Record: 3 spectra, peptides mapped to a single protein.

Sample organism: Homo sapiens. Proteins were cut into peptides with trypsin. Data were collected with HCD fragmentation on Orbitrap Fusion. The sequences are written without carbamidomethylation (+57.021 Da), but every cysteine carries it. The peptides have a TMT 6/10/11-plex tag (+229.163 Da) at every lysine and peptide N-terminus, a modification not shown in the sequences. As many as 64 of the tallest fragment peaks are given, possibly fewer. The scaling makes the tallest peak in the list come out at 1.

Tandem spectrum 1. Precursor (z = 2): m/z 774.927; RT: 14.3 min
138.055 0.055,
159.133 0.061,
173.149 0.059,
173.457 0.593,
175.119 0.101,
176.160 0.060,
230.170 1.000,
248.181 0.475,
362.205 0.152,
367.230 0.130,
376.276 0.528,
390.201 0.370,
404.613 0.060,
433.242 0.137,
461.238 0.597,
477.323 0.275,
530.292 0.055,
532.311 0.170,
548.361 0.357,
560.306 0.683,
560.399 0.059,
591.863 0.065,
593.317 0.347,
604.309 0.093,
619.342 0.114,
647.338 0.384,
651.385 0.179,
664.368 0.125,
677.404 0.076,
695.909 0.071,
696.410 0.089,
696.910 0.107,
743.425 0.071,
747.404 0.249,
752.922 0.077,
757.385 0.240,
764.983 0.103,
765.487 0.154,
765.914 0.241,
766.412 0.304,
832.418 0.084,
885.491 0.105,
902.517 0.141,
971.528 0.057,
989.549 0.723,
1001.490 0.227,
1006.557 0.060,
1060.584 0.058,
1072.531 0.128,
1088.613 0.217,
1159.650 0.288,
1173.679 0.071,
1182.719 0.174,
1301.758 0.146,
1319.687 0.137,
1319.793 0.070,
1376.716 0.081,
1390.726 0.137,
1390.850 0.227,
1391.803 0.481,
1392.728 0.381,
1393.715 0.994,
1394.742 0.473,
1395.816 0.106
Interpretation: CAVSQPEATK
Posterior probability: 0.99
Alternative assignments: none in contention
Fragment annotation: 230.170 -> cleaved tag, 362.205 -> a1+, 376.276 -> y1+, 390.201 -> b1+, 433.242 -> a2+, 461.238 -> b2+, 477.323 -> y2+, 532.311 -> a3+, 548.361 -> y3+, 560.306 -> b3+, 619.342 -> a4+, 647.338 -> b4+, 677.404 -> y4+, 757.385 -> b5-H2O+, 765.914 -> p-H2O++, 766.412 -> p-NH3++, 885.491 -> y6-NH3+, 902.517 -> y6+, 971.528 -> y7-H2O+, 989.549 -> y7+, 1001.490 -> b7+, 1072.531 -> b8+, 1088.613 -> y8+, 1159.650 -> y9+

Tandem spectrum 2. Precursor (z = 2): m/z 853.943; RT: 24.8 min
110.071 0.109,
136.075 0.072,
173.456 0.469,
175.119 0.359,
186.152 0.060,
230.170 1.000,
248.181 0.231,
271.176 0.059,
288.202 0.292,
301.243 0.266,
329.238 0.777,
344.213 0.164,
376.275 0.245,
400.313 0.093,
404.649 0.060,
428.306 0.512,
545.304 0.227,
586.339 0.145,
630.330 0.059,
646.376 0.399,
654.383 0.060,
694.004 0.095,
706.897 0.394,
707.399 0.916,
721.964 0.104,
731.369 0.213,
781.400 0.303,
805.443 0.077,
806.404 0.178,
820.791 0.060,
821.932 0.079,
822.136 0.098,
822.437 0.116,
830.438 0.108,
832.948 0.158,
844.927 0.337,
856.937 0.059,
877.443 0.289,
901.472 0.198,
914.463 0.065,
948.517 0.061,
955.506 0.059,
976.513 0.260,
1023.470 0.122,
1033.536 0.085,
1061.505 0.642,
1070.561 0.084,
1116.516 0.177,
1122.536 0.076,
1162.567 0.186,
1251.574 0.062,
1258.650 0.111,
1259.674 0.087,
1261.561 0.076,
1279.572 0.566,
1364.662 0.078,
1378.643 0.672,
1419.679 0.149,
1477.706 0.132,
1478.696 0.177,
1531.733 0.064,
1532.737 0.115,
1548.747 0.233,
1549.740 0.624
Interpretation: VVW(diox)CAVGEQELR
Posterior probability: 0.90
Alternative assignments: none in contention
Fragment annotation: 175.119 -> y1+, 230.170 -> cleaved tag, 271.176 -> y2-NH3+, 288.202 -> y2+, 301.243 -> a1+, 329.238 -> b1+, 400.313 -> a2+, 428.306 -> b2+, 545.304 -> y4+, 646.376 -> b3+, 731.369 -> y6+, 806.404 -> b4+, 830.438 -> y7+, 844.927 -> p-H2O++, 877.443 -> b5+, 901.472 -> y8+, 948.517 -> a6+, 976.513 -> b6+, 1033.536 -> b7+, 1061.505 -> y9+, 1162.567 -> b8+, 1261.561 -> y10-H2O+, 1279.572 -> y10+, 1378.643 -> y11+, 1419.679 -> b10+

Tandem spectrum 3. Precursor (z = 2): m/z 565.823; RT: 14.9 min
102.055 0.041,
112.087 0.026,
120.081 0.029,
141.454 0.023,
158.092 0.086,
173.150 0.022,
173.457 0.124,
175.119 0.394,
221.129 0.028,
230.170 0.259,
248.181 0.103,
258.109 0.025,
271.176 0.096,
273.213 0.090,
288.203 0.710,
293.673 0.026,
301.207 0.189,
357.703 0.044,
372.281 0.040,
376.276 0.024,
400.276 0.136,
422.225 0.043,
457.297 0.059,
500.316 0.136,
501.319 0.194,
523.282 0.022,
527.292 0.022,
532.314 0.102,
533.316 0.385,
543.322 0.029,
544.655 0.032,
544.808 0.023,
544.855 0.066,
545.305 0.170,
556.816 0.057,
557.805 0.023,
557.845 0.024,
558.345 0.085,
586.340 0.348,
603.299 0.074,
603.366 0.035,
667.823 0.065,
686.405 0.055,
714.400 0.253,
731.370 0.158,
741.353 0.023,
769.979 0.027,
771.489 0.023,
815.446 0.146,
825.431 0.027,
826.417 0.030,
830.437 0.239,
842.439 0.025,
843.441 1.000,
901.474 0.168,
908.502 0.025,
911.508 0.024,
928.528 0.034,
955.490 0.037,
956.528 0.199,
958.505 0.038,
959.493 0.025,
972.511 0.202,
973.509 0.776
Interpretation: AVGEQELR
Posterior probability: 0.99
Alternative assignments: none in contention
Fragment annotation: 102.055 -> E immonium, 112.087 -> R-NH3 immonium, 158.092 -> y1-NH3+, 175.119 -> y1+, 230.170 -> cleaved tag, 258.109 -> internal EQ, 271.176 -> y2-NH3+, 273.213 -> a1+, 288.203 -> y2+, 301.207 -> b1+, 372.281 -> a2+, 400.276 -> b2+, 457.297 -> b3+, 527.292 -> y4-H2O+, 545.305 -> y4+, 556.816 -> p-H2O++, 558.345 -> a4+, 586.340 -> b4+, 686.405 -> a5+, 714.400 -> b5+, 731.370 -> y6+, 815.446 -> a6+, 825.431 -> b6-H2O+, 826.417 -> b6-NH3+, 830.437 -> y7+, 843.441 -> b6+, 928.528 -> a7+, 956.528 -> b7+

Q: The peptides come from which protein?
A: Lactotransferrin (LTF, P02788).

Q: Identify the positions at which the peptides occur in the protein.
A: CAVSQPEATK (28-37), VVWCAVGEQELR (364-375), AVGEQELR (368-375).

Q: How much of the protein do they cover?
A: The sequence coverage is 22 of 710 residues, equal to 3%.